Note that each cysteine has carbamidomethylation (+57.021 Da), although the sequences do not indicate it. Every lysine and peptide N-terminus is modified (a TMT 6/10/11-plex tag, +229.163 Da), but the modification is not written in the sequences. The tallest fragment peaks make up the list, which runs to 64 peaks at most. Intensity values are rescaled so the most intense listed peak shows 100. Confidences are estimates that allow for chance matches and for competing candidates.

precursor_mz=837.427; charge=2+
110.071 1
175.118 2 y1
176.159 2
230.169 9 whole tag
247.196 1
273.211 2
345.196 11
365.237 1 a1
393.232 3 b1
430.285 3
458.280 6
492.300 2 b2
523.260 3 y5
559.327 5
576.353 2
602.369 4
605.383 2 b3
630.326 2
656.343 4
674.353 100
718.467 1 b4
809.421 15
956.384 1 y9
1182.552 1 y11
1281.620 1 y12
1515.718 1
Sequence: YVLITGCDSGFGR
Certainty: 90%
Molecular formula: C71[13C]4H117N18[15N]O22S | Share of listed intensity explained: 15% | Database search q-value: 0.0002 | Measured neutral mass: 1672.839 Da | Order not shown by the fragments: T5-D8, S9-G12

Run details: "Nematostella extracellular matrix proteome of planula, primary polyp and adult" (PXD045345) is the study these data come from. Organism of origin: Nematostella vectensis. The study defines the extracellular matrix proteome (matrisome) of the sea anemone Nematostella vectensis and how it changes across life stages. Decellularized mesoglea from planula larvae (3 dpf), primary polyps (10 dpf) and adults was analysed in biological triplicates by TMT9plex quantitative proteomics with high pH fractionation. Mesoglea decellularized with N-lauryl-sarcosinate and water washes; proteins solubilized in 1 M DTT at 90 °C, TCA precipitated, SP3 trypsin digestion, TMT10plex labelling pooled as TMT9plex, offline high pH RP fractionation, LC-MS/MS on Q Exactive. The proteins were cleaved with trypsin. Spectra were acquired on Q Exactive.